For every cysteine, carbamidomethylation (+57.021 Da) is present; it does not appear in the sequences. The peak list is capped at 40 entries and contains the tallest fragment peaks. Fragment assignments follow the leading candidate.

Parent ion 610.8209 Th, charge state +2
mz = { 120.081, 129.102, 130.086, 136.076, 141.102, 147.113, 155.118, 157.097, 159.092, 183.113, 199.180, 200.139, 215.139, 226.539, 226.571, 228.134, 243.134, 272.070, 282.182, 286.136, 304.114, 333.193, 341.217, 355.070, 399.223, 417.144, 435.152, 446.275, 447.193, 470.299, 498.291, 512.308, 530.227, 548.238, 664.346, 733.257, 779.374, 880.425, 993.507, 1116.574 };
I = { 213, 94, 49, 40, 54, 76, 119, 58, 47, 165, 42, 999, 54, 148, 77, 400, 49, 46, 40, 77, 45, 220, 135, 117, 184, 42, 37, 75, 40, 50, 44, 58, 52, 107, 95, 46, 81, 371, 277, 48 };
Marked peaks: {"y1": 147.113, "y2": 333.193, "y3": 446.275, "y5": 664.346, "y6": 779.374, "y7": 880.425, "y8": 993.507, "b2": 228.134, "b3": 341.217, "y1-H2O": 129.102, "y1-NH3": 130.086, "a2": 200.139, "IT internal": 215.139, "TDS internal": 304.114, "TDSM internal": 435.152, "DSML internal": 447.193, "immonium W": 159.092}
Likeliest peptide: NLITDSMLWK
Confidence: 0.99
Other candidates: none
Chemical formula: C55H89N13O16S; Precursor error: +0.1 ppm; Species: Fervidobacterium changbaicum; Cleavage: one end was not made by the enzyme; Stretches of unproven order: N1-L2, S6-M7

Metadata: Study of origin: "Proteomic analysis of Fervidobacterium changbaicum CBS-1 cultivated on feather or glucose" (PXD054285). The sample was obtained from Fervidobacterium changbaicum. Sample conditions: strain: CBS-1; genome: CP026721. Cleaved with trypsin. Instrument used: Orbitrap Exploris 480.